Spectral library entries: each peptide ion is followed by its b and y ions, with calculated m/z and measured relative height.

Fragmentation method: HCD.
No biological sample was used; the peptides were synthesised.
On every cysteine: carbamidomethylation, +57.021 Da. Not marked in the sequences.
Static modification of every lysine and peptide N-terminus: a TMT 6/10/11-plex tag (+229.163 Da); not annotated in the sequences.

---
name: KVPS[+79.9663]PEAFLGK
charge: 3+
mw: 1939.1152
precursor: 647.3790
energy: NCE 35
mz_values: [294.2177, 343.7519, 376.2757, 392.2783, 433.2972, 475.7775, 495.7947, 546.3813, 587.4281, 588.8251, 624.3437, 627.8203, 686.4965, 693.4497, 697.8779, 764.4868, 893.5294, 990.5822, 1254.6333]
intensity_values: [26, 100, 34, 8, 78, 7, 5, 51, 21, 15, 11, 3, 31, 34, 7, 27, 13, 73, 3]
annotation: ["b1++", "b2++", "y1", "b3++", "y2", "b4++", "y7++", "y3", "b1", "b6++", "b7++", "y9++", "b2", "y4", "b8++", "y5", "y6", "y7", "y9"]

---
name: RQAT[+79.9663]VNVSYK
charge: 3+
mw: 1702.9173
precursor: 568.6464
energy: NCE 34
mz_values: [193.6393, 257.6686, 270.1732, 293.1871, 313.6892, 363.2234, 376.2757, 383.6942, 386.2713, 490.2498, 539.3391, 539.7840, 583.3000, 585.3670, 626.3711, 725.4395, 839.4824, 938.5508, 979.4924]
intensity_values: [2, 6, 2, 13, 1, 1, 40, 7, 3, 34, 49, 15, 2, 3, 100, 42, 22, 15, 1]
annotation: ["b1++", "b2++", "y2++", "b3++", "y3++", "y4++", "y1", "b4++", "b1", "b6++", "y2", "b7++", "b8++", "b3", "y3", "y4", "y5", "y6", "b6"]

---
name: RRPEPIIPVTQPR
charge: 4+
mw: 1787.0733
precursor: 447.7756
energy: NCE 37
mz_values: [175.1190, 256.8275, 271.6898, 272.1717, 289.1784, 320.2162, 326.8730, 349.2032, 364.5677, 384.7375, 386.2713, 396.9187, 400.2303, 433.2639, 489.8059, 501.2780, 542.3724, 546.3480, 594.8744, 600.3464, 644.4086, 697.3992, 865.5206, 978.6046]
intensity_values: [15, 10, 2, 31, 28, 2, 12, 8, 4, 30, 1, 2, 12, 29, 100, 100, 2, 57, 4, 27, 2, 47, 1, 2]
annotation: ["y1", "b4+++", "b2++", "y2", "b5+++", "b3++", "b6+++", "y6++", "b7+++", "b4++", "b1", "b8+++", "y3", "b5++", "b6++", "y4", "b2", "b7++", "b8++", "y5", "b9++", "y6", "b5", "b6"]

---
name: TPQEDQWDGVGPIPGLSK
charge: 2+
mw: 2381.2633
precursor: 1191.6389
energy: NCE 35
mz_values: [331.2179, 376.2757, 463.3078, 556.3292, 576.3918, 633.4133, 685.3718, 730.4661, 800.3987, 843.5501, 928.4573, 940.6029, 997.6243, 1026.5336, 1096.6927, 1114.5366, 1153.7142, 1229.5636, 1268.7412, 1286.5851, 1385.6534, 1442.6749, 1454.8204, 1539.7277, 1582.8790, 1652.8118, 1697.9060]
intensity_values: [26, 14, 16, 5, 5, 3, 6, 100, 24, 2, 10, 9, 28, 1, 3, 5, 19, 21, 4, 9, 11, 8, 3, 1, 2, 5, 1]
annotation: ["b1", "y1", "y2", "b3", "y3", "y4", "b4", "y5", "b5", "y6", "b6", "y7", "y8", "y17++", "y9", "b7", "y10", "b8", "y11", "b9", "b10", "b11", "y12", "b12", "y13", "b13", "y14"]

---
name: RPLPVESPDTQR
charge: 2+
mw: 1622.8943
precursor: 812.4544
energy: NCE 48
mz_values: [175.1190, 303.1775, 386.2713, 404.2252, 461.2896, 483.3241, 504.8056, 596.4081, 616.3049, 703.3369, 921.5719, 1028.5007, 1220.6836, 1238.6376]
intensity_values: [100, 14, 42, 84, 11, 3, 7, 5, 9, 16, 11, 6, 7, 15]
annotation: ["y1", "y2", "b1", "y3", "b6++", "b2", "b7++", "b3", "y5", "y6", "b6", "y9", "b9", "y11"]

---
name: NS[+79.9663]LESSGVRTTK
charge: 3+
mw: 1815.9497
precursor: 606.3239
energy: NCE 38
mz_values: [289.6892, 344.2131, 367.7397, 376.2757, 417.2740, 445.7847, 477.3234, 489.3007, 511.2115, 532.8167, 578.3711, 597.3380, 620.3002, 624.2955, 653.8801, 753.3381, 984.4236]
intensity_values: [3, 38, 6, 36, 6, 17, 40, 24, 12, 100, 69, 26, 5, 4, 92, 12, 4]
annotation: ["y3++", "b1", "y4++", "y1", "y5++", "y6++", "y2", "y7++", "b2", "y8++", "y3", "y9++", "b9++", "b3", "y10++", "b4", "b7"]